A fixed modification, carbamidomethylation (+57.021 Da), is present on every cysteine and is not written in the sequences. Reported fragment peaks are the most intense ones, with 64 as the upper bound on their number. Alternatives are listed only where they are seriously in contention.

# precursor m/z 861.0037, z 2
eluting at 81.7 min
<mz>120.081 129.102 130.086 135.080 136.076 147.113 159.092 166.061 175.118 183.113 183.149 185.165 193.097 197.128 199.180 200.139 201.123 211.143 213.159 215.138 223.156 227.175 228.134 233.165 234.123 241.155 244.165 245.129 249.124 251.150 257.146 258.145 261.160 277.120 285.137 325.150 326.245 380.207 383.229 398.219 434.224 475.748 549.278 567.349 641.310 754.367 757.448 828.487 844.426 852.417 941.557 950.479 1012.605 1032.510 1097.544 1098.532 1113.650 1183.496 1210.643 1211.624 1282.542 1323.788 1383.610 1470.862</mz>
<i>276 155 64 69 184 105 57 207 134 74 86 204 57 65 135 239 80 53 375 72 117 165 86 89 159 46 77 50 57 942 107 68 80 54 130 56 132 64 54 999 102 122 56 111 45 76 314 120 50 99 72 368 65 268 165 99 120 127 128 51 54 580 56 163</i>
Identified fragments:
147.11  y1
434.22  y4
757.45  y7
828.49  y8
1012.61  y10
1113.65  y11
1323.79  y13
1470.86  y14
251.15  b2
398.22  b3
129.10  y1-H2O
130.09  y1-NH3
258.15  y2-H2O
380.21  b3-H2O
223.16  a2
183.11  internal IS-H2O
183.15  internal PI-CO
197.13  internal IT-H2O
199.18  internal II-CO
201.12  internal IS
211.14  internal PI
215.14  internal IT
227.18  internal II
245.13  internal FP
285.14  internal HF
383.23  internal PITA
567.35  internal PITALA
120.08  imm F
Peptide call: IHFPITALAPIISAEK - 99%
Chemical formula: C82H133N19O21
Mass error: +0.3 ppm
Share of listed intensity explained: 55%
Backbone bonds with an ion: 8 of 15
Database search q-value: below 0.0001
Protein's organism: Mus musculus
Observed mass: 1719.993 Da

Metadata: Taxon: Mus musculus. The study asks whether glycolipid- and galectin-driven (GL-Lect) endocytosis operates in mouse intestinal enterocytes. Galectins in jejunum enterocyte lysates were enriched with lactose beads and identified by MS. His-tagged galectin-3 bound to jejunum (versus PBS alone) was pulled down with Ni-NTA to identify its binding partners. Sample details: strain: C57BL/6; material: jejunum enterocytes. The protein sample was treated with trypsin for digestion. These are HCD spectra.